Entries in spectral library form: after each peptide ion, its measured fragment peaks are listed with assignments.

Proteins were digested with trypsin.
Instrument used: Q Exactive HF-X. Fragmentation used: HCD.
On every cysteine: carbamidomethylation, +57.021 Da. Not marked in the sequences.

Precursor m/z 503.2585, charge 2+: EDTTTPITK
(102.0552 7%) "a(1)"
(129.1021 12%) "y(1)-H2O"
(130.0862 4%) "y(1)-NH3"
(136.0759 5%)
(147.1128 16%) "y(1)"
(149.0448 16%)
(154.7388 4%)
(155.0816 5%)
(158.5412 4%)
(158.9639 5%)
(160.9442 4%)
(161.4943 3%)
(167.0551 54%)
(171.0769 4%)
(173.1279 7%)
(175.1080 4%)
(175.1188 7%)
(181.0607 4%)
(183.1491 4%)
(185.0922 10%)
(199.0705 8%)
(204.2257 4%)
(207.4742 5%)
(213.7180 7%)
(213.7330 22%)
(214.5717 5%)
(214.5809 9%)
(214.5902 6%)
(217.0817 5%) "a(2)"
(221.0839 5%)
(227.0661 6%) "b(2)-H2O"
(239.0947 14%)
(240.9771 4%)
(245.0765 4%) "b(2)"
(248.1605 20%) "y(2)"
(260.8238 4%)
(281.0507 9%)
(299.0614 100%)
(300.0603 4%)
(301.6338 18%)
(312.1908 5%) "internal TPI"
(332.8777 6%)
(344.9745 21%)
(359.0276 22%)
(361.2441 4%) "y(3)"
(383.1547 4%)
(390.8709 9%)
(395.1458 6%)
(405.9121 4%)
(408.8549 15%)
(411.1492 6%)
(415.0357 28%)
(458.2964 30%) "y(4)"
(485.2699 5%)
(494.1866 7%)
(512.1977 6%)
(559.3445 15%) "y(5)"
(660.3960 9%) "y(6)"
(673.3618 4%)
(695.3287 4%)
(761.4382 8%) "y(7)"
(876.4728 5%) "y(8)"
Match confidence: 99%